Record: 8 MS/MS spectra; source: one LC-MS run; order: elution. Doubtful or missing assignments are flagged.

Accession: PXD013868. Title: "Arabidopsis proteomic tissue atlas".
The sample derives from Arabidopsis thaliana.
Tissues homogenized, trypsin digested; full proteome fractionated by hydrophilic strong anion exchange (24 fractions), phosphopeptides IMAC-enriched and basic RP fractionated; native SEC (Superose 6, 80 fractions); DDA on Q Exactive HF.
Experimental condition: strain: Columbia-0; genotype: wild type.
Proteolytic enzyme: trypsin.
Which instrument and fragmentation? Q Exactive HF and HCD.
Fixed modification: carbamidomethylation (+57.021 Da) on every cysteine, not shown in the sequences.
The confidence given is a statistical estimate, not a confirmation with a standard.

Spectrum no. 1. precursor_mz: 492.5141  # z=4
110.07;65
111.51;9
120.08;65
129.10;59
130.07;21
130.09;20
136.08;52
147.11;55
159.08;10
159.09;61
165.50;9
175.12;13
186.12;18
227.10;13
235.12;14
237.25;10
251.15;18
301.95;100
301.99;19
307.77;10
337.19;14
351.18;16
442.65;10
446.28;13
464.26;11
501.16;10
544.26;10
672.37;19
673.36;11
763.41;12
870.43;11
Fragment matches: nothing assigned
First choice: not identified
Measured neutral mass: 1966.027 Da

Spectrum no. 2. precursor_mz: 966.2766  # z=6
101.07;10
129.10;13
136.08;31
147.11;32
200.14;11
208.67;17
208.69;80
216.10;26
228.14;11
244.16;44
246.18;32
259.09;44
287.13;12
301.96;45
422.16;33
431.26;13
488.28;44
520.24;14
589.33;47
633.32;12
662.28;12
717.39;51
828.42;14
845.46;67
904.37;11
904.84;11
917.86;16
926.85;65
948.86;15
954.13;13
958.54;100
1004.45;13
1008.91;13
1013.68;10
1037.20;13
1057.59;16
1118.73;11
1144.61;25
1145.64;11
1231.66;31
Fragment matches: nothing assigned
First choice: none found
Measured neutral mass: 5791.616 Da

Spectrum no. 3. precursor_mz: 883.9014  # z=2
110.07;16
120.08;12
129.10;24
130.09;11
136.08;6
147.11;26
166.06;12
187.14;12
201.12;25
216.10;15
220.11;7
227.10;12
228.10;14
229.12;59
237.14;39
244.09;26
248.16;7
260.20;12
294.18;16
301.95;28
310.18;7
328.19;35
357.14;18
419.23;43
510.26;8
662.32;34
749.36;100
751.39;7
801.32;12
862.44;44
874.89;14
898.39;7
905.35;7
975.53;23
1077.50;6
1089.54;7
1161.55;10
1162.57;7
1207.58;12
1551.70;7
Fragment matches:
- y1-H2O, 129.10
- y1-NH3, 130.09
- y1, 147.11
- b2, 216.10
- y2, 260.20
- b7-NH3, 801.32
- y7, 862.44
- parent-H2O^2+, 874.89
- b8, 905.35
- y13, 1551.70
First choice: TNWDTEASMAEDRIK
Assignment confidence: 35%
Measured neutral mass: 1765.788 Da

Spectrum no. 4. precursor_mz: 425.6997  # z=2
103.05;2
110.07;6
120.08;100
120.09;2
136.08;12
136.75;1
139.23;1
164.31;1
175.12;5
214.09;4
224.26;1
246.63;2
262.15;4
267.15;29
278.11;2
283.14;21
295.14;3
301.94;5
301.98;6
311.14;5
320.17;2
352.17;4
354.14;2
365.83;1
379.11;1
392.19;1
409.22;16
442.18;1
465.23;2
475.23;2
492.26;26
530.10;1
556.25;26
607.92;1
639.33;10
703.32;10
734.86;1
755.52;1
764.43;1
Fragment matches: nothing assigned
First choice: unknown
Measured neutral mass: 849.385 Da

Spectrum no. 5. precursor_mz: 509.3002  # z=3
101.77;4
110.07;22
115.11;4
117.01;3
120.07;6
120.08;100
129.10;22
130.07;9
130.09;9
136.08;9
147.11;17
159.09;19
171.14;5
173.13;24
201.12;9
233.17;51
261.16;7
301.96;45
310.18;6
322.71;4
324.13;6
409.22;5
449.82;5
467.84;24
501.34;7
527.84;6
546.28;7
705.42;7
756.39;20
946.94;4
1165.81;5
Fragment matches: nothing assigned
First choice: no peptide assigned
Measured neutral mass: 1524.879 Da

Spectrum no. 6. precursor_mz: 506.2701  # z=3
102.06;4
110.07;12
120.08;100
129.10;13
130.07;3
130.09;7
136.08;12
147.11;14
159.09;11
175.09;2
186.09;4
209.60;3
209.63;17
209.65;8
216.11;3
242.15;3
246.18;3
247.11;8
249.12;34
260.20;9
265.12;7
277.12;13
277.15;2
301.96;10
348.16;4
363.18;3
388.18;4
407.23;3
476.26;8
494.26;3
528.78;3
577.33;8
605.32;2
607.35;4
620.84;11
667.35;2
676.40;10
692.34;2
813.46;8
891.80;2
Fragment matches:
- immonium E, 102.06
- b2^2+, 129.10
- y1-NH3, 130.09
- y1, 147.11
- y2, 260.20
- b7^2+, 407.23
First choice: KKLAEENNGADSIK
Assignment confidence: 80%
Measured neutral mass: 1515.788 Da

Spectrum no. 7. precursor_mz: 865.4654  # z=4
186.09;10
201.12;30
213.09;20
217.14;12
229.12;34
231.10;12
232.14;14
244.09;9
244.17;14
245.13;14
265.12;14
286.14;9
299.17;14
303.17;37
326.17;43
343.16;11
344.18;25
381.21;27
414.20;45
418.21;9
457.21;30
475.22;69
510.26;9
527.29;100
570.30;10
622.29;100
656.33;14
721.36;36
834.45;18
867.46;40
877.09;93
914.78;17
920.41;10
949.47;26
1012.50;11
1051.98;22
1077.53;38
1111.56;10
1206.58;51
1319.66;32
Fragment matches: nothing assigned
First choice: no confident match
Measured neutral mass: 3457.832 Da

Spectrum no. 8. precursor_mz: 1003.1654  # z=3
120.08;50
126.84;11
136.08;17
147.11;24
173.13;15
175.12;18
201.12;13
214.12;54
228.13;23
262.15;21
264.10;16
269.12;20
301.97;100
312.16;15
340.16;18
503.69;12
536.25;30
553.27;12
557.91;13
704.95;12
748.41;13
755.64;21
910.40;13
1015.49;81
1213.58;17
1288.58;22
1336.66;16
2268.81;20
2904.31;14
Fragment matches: nothing assigned
First choice: no peptide assigned
Measured neutral mass: 3006.474 Da